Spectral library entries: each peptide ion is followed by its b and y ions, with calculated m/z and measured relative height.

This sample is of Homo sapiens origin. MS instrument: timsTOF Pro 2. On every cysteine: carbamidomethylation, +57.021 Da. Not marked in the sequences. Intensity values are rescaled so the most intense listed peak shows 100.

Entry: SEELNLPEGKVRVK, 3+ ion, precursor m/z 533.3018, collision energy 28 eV
346.1245 70 b3
402.2823 33 y3
408.2585 71 y7²⁺
456.7849 57 y8²⁺
459.2086 23 b4
501.3507 10 y4
513.3269 31 y9²⁺
549.2773 53 b10²⁺
570.3484 66 y10²⁺
573.2515 20 b5
626.8904 100 y11²⁺
629.4457 26 y5
686.4672 29 y6
691.4117 74 y12²⁺
755.9330 38 y13²⁺
783.3883 17 b7
815.5098 38 y7
912.5625 41 y8
1139.6896 24 y10

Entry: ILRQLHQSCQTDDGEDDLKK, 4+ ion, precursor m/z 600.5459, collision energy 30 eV
275.2078 19 y2
374.1978 31 y6²⁺
381.2427 26 b6²⁺
383.2765 11 b3
388.2918 44 y3
402.7085 31 y7²⁺
445.2720 34 b7²⁺
460.2220 30 y8²⁺
488.7880 25 b8²⁺
503.3188 28 y4
511.3351 19 b4
517.7355 28 y9²⁺
568.2593 38 y10²⁺
568.8033 35 b9²⁺
618.3457 76 y5
624.4191 43 b5
632.2886 24 y11²⁺
632.8326 100 b10²⁺
683.3564 37 b11²⁺
740.8699 37 b12²⁺
747.3883 37 y6
755.8199 19 y13²⁺
761.4781 14 b6
798.3834 7 b13²⁺
804.4098 84 y7
826.8941 24 b14²⁺
888.3787 19 y15²⁺
889.5366 49 b7
919.4367 19 y8
948.9289 22 b16²⁺
1006.4423 31 b17²⁺
1034.4636 35 y9
1135.5114 23 y10
1136.5994 22 b9

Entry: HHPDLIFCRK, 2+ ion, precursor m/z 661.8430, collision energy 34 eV
275.1251 57 b2
610.3130 81 y4
951.5081 44 y7
1048.5608 100 y8
1185.6198 36 y9

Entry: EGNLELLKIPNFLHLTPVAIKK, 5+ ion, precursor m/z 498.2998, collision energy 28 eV
275.2078 78 y2
301.1143 55 b3
388.2918 63 y3
414.1983 50 b4
449.2556 100 b8²⁺
459.3289 8 y4
503.8240 87 y9²⁺
558.3973 89 y5
655.4501 98 y6
690.9218 88 y12²⁺
739.4481 55 y13²⁺
756.4978 55 y7
795.9902 79 y14²⁺
809.9512 76 b14²⁺
869.5818 64 y8
1006.6408 98 y9
1010.5881 87 b9

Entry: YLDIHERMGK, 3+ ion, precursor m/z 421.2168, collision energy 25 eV
277.1547 37 b2
335.1747 50 y3
379.1923 43 y6²⁺
392.1816 30 b3
435.7343 86 y7²⁺
491.2759 59 y4
493.2478 38 y8²⁺
549.7899 100 y9²⁺
620.3185 74 y5
757.3774 39 y6
870.4614 25 y7
985.4884 31 y8